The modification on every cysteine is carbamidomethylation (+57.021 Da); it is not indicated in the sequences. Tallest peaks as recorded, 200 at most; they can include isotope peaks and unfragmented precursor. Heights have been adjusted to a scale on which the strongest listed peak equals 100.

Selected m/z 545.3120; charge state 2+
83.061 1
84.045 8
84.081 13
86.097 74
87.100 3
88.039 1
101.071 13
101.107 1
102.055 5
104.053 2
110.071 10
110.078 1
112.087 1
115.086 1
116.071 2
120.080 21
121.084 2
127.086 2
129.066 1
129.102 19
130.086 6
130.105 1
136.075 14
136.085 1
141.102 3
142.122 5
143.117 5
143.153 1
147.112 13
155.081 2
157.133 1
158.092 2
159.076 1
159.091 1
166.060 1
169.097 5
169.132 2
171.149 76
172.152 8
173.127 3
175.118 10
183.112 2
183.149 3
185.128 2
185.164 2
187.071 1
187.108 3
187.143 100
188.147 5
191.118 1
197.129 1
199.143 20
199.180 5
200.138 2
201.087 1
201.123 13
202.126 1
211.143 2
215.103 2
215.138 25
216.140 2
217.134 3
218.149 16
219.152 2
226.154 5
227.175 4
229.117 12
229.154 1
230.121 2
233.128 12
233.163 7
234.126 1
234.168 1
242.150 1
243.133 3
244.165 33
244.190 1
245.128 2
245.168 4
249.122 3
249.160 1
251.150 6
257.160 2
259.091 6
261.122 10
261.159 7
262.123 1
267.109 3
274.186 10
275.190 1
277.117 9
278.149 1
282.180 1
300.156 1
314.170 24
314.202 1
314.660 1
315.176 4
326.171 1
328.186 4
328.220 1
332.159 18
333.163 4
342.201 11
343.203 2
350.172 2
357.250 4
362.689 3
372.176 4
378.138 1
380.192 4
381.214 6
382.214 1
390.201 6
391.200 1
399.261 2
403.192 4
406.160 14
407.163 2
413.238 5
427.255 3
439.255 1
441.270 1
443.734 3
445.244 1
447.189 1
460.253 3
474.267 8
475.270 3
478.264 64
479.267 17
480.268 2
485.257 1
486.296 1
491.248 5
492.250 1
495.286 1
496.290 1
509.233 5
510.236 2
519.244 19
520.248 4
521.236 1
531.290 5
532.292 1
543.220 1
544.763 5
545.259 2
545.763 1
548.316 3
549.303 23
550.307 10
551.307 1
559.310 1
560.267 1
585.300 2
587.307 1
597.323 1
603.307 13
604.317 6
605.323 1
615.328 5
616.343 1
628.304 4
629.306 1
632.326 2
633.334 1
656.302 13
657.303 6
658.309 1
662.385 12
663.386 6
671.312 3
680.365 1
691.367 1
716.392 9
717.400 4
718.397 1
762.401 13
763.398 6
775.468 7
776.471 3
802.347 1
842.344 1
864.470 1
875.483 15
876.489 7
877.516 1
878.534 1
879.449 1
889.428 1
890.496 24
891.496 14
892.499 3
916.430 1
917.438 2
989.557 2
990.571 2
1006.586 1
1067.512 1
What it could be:
1. TIIFEEIPK | 50%
2. TLIFEEIPK | 50%
Measured neutral mass: 1088.609 Da
Peak labels, assuming the first: 147.112 y1 | 244.165 y2 | 357.250 y3 | 486.296 y4 | 615.328 y5 | 762.401 y6 | 875.483 y7 | 215.138 b2 | 328.220 b3 | 129.102 y1-H2O | 130.086 y1-NH3 | 226.154 y2-H2O | 597.323 y5-H2O | 197.129 b2-H2O | 187.143 a2 | 372.176 int. EEI | 390.201 int. IFE | 406.160 int. FEE | 519.244 int. IFEE | 84.045 imm(E-H2O) | 84.081 imm(K-NH3) | 86.097 imm(L/I) | 101.107 imm(K) | 102.055 imm(E) | 120.080 imm(F) | 87.100 imm(L/I) M+1 | 121.084 imm(F) M+1 | 130.105 y1-H2O M+1 | 188.147 a2 M+1 | 216.140 b2 M+1 | 245.168 y2 M+1 | 407.163 int. FEE M+1 | 520.248 int. IFEE M+1 | 763.398 y6 M+1 | 876.489 y7 M+1
Likely interfering peptide: VVDLLAPYAK, 2+, precursor 544.82. Ions: 199.143 b2 | 218.149 y2 | 314.170 b3 | 381.214 y3 | 427.255 b4 | 478.264 y4 | 549.303 y5 | 662.385 y6 | 775.468 y7 | 890.496 y8 | 989.557 y9

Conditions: The sample was sourced from Mytilus edulis. Experimental condition: material: digestive gland mitochondria; extract: phosphoprotein enrichment; treatment: hypoxia-reoxygenation (10 min anoxia, 15 min reoxygenation). The proteins were cleaved with trypsin. Measurements were performed with Q Exactive as the instrument.